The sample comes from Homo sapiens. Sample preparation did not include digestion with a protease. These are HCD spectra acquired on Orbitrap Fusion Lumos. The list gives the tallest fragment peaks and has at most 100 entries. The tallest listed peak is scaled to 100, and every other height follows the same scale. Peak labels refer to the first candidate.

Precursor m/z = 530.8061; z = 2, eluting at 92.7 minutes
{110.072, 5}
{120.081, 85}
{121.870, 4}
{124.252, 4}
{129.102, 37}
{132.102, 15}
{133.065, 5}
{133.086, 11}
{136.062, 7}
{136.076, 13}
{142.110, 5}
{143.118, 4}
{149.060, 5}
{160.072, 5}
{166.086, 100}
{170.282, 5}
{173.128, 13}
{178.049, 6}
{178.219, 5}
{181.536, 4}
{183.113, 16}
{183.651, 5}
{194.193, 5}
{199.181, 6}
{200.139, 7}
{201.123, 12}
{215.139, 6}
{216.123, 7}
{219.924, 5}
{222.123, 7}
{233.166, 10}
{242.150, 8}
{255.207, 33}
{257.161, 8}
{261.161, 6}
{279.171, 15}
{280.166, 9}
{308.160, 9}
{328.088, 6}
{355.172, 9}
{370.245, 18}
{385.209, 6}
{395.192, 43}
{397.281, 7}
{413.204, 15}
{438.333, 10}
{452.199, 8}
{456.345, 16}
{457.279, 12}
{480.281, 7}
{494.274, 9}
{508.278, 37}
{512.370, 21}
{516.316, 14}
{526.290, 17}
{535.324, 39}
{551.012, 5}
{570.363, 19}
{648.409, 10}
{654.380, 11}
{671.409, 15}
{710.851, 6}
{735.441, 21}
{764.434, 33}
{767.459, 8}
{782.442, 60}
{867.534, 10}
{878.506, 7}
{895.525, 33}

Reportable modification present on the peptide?
Yes, list cyclisation to pyroglutamate on the N-terminus.

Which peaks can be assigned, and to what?
  166.086 y1
  279.171 y2
  535.324 y4
  648.409 y5
  735.441 y6
  413.204 b4
  526.290 b5
  654.380 b6
  782.442 b7
  895.525 b8
  261.161 y2-H2O
  308.160 b3-H2O
  395.192 b4-H2O
  508.278 b5-H2O
  764.434 b7-H2O
  878.506 b8-NH3
  385.209 a4
  867.534 a8
  173.128 internal LS-CO
  183.113 internal LS-H2O
  201.123 internal LS
  215.139 internal TL
  242.150 internal QL
  257.161 internal KQ
  370.245 internal LKQ
  457.279 internal SLKQ
  120.081 immonium F

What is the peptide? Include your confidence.
#1 (pyro)-QTLSLKQLF (0.99)

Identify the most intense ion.
m/z 166.086: y1, the last residue (F), charge 1+.

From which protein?
Structural maintenance of chromosomes protein 3 (SMC3, Q9UQE7), residues 958 to 966.

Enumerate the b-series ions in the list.
b4, b5, b6, b7 and b8.

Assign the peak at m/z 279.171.
m/z 279.171 = y2; the last 2 residues (LF), charge 1+.